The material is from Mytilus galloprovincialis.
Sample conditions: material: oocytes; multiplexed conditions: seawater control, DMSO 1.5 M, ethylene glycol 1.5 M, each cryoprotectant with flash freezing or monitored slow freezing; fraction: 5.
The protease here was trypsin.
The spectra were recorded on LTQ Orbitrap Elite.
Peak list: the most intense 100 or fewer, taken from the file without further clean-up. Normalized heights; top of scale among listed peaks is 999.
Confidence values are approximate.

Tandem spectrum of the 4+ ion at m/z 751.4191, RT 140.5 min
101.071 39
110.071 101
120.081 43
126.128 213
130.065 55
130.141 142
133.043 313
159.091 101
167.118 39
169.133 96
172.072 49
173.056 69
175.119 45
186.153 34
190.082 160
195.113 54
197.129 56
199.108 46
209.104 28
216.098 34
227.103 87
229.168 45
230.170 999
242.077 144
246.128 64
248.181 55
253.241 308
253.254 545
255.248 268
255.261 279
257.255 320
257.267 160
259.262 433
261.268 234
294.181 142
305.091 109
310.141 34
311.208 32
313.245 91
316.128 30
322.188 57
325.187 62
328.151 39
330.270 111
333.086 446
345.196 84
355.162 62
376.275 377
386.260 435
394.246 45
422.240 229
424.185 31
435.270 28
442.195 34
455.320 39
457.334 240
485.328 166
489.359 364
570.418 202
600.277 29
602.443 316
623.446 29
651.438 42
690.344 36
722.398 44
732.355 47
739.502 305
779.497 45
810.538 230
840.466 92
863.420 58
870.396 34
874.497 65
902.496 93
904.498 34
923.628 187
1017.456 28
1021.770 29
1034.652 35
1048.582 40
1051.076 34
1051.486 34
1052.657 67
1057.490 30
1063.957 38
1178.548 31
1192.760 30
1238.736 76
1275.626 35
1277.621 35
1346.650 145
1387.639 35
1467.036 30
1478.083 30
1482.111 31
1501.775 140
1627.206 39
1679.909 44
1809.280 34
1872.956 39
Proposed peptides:
1. DGC(cam)IVK(tmt)PPVQPETNWEIAHLIK(tmt) (confidence 99%)
Elemental formula: C131[13C]8H222N32[15N]2O37S
Calculated monoisotopic mass: 3001.6465 Da
Mass error: +0.3 ppm
Share of listed intensity explained: 48%
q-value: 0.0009
Measured neutral mass: 3001.647 Da
Order taken from the database: D1-G2, I4-K6, P7-V9, P11-N14
Explained peaks:
101.071,Q immonium
110.071,H immonium
126.128,reporter
130.141,reporter
133.043,C(cam) immonium
159.091,W immonium
173.056,b2
230.170,tag ion
294.181,int PPV
305.091,a3
310.141,int PET-H2O
322.188,int IAH
325.187,int PVQ
328.151,int PET
333.086,b3
355.162,int QPE
376.275,y1
422.240,int PPVQ
435.270,int IAHL
442.195,int PETN
489.359,y2
570.418,int IVK(tmt)
602.443,y3
651.438,int VK(tmt)PP
739.502,y4
810.538,y5
840.466,y12^2
874.497,a6
902.496,b6
904.498,y13^2
923.628,y6
1034.652,y7-H2O
1051.076,y16^2
1052.657,y7
1238.736,y8